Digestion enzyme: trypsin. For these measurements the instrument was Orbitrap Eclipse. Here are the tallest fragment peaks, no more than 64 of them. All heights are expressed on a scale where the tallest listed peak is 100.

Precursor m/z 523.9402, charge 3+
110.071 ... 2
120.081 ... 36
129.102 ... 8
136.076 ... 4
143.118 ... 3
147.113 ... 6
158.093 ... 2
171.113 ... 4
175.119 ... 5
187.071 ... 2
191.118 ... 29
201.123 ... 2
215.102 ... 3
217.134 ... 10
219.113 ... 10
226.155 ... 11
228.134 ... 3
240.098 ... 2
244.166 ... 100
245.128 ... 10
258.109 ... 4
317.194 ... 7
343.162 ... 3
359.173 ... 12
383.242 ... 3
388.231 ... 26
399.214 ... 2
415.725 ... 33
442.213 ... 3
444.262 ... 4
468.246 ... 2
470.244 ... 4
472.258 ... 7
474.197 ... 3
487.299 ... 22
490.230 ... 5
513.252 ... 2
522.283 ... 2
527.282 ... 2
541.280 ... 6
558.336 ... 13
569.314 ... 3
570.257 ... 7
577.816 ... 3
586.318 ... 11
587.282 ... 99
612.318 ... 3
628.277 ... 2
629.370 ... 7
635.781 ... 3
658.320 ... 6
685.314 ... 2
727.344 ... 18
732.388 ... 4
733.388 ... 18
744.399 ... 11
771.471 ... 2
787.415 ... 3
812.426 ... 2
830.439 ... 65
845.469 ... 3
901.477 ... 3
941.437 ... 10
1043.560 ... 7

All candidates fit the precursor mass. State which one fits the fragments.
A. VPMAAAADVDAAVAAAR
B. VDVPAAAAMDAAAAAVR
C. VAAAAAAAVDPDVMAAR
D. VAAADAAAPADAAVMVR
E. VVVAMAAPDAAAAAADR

It's A: VPMAAAADVDAAVAAAR. Ion matches (b and y): 12 for A, 7 for B, 3 for C, 2 for D and 1 for E.

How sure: confident, 99%
Labelled peaks: 158.09 y1-NH3, 175.12 y1, 258.11 internal-AAD, 317.19 y3, 388.23 y4, 442.21 internal-PMAAA, 470.24 b5, 487.30 y5, 513.25 internal-PMAAAA, 541.28 b6, 558.34 y6, 612.32 b7, 629.37 y7, 727.34 b8, 744.40 y8, 941.44 b10
Likely co-fragmented peptide: FAPFNLDPK (2+, m/z 524.78): 147.11 y1, 219.11 b2, 244.17 y2, 586.32 y5, 733.39 y6, 830.44 y7, 901.48 y8